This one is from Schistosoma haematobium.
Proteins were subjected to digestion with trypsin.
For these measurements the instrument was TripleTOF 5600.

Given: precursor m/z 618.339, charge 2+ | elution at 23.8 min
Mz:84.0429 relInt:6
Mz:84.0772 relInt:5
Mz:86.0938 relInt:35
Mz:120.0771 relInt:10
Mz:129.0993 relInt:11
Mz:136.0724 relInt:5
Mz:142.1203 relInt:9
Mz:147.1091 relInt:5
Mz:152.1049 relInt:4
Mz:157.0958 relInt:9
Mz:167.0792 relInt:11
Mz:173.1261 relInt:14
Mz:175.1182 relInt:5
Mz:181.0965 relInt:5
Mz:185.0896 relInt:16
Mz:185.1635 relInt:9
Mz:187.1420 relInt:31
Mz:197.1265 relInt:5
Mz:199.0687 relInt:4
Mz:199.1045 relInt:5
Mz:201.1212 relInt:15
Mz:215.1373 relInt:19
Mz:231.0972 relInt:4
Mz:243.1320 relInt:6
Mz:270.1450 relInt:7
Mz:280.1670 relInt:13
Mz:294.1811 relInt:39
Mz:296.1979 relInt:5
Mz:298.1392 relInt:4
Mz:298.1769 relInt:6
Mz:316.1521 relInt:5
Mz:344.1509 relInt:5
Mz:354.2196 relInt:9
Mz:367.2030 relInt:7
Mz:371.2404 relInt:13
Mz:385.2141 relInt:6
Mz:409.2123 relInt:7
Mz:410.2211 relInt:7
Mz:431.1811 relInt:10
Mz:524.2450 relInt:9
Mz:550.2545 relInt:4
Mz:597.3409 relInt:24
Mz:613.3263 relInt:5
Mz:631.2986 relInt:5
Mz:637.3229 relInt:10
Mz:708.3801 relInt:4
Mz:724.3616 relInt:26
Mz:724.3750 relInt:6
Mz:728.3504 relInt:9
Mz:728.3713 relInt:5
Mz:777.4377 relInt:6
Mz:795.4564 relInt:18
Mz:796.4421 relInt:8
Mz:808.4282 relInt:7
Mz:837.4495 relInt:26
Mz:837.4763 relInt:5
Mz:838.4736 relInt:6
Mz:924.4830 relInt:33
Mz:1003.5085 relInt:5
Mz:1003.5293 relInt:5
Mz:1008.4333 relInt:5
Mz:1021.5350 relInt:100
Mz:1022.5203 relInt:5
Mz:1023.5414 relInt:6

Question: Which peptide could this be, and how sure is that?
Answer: LTPSLSLDDFK - confident, 99%

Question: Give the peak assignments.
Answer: [(187.1420, "a2"), (197.1265, "b2-18"), (215.1373, "b2"), (294.1811, "y2"), (316.1521, "SLD internal"), (344.1509, "LDD internal"), (385.2141, "PSLS internal"), (409.2123, "y3"), (410.2211, "y7-18^2"), (431.1811, "SLDD internal"), (524.2450, "y4"), (613.3263, "PSLSLD internal"), (637.3229, "y5"), (724.3616, "y6"), (837.4495, "y7"), (924.4830, "y8"), (1003.5085, "y9-18"), (1021.5350, "y9")]

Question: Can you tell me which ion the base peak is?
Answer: For m/z 1021.5350, the assignment is y9: the last 9 residues (PSLSLDDFK), charge 1+.

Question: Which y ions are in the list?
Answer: y2, y3, y4, y5, y6, y7, y8 and y9.

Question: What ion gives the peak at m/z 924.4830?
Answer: The annotation at m/z 924.4830 is y8, which stands for the last 8 residues (SLSLDDFK), charge 1+.